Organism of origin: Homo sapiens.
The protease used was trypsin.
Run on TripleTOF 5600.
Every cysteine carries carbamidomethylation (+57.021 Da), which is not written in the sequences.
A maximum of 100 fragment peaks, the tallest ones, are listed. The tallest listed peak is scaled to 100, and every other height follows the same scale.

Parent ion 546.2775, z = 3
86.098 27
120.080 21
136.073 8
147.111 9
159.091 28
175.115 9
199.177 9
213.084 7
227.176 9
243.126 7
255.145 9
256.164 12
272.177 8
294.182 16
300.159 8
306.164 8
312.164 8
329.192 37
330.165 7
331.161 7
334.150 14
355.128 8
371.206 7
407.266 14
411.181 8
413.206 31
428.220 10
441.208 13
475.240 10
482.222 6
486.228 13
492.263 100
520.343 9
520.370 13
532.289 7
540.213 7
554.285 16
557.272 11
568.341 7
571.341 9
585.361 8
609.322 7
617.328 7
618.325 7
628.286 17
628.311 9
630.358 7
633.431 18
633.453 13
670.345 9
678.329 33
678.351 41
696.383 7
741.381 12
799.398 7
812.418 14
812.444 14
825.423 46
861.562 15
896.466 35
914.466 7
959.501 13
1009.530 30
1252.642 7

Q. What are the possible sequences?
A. AALEQDLAFWYGPR
Match probability: 0.99

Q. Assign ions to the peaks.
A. 86.098 imm(L/I), 120.080 imm(F), 136.073 imm(Y), 159.091 imm(W), 255.145 y2-NH3, 256.164 b3, 300.159 internal DLA, 312.164 y3-NH3, 329.192 y3, 331.161 y5-NH3^2, 413.206 y6^2, 492.263 y4, 628.286 b6, 678.329 y5, 741.381 b7, 812.418 b8, 959.501 b9, 1009.530 y8

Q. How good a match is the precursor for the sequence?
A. We calculate m/z 546.2755, so the error is +3.7 ppm.

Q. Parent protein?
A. Heme oxygenase 1 (HMOX1, P09601), residues 87 to 100.

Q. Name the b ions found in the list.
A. b3, b6, b7, b8 and b9.